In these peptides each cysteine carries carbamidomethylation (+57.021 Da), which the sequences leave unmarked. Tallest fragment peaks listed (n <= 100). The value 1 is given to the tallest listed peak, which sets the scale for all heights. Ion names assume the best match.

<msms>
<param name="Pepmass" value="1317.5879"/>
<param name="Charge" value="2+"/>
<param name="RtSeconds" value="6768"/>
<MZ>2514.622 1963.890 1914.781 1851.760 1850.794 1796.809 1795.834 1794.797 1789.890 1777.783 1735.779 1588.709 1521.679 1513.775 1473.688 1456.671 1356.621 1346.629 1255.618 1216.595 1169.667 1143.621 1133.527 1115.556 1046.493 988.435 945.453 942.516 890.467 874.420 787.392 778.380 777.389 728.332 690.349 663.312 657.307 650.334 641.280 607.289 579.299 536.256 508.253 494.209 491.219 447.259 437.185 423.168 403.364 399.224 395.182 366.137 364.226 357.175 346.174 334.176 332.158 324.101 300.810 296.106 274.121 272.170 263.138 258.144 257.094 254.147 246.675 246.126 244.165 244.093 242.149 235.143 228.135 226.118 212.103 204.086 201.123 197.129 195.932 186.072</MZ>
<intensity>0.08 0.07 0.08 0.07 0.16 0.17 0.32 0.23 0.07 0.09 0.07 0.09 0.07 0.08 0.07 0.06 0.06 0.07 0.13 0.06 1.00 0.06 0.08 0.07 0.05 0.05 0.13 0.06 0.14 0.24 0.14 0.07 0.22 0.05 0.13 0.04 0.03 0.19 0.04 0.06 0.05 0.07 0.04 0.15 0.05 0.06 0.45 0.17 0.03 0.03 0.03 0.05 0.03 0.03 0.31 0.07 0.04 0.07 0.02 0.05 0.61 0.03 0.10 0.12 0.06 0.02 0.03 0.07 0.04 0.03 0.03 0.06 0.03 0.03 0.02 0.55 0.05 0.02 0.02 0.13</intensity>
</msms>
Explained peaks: 246.126 a2; 258.144 y2-H2O; 274.121 b2; 334.176 int YVA; 399.224 int VALD; 423.168 int CYV; 437.185 b3; 447.259 int YVAL; 494.209 int CYVA; 508.253 a4; 536.256 b4; 607.289 b5; 650.334 y6; 787.392 y7; 874.420 y8; 945.453 y9; 1046.493 y10; 1133.527 y11; 1588.709 y15-CH4SO; 1735.779 y16-CH4SO; 1850.794 y17-CH4SO; 1914.781 y17; 1963.890 y18-CH4SO
Possible peptides:
1) LCYVALDFDQEM[+15.9949]STASHSSSLEK (confidence 99%)
PTMs: oxidation on M12
Molecular formula: C111H172N28O42S2
Calculated mass: 2633.1625 Da
Error: -0.5 ppm
Matched intensity: 36%
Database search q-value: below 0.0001
Precursor neutral mass: 2633.161 Da

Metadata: Biological source: Schistosoma mansoni. Recorded for this sample: material: male head; time: adult, 45 days after mouse infection; sex: male. The protease used was trypsin.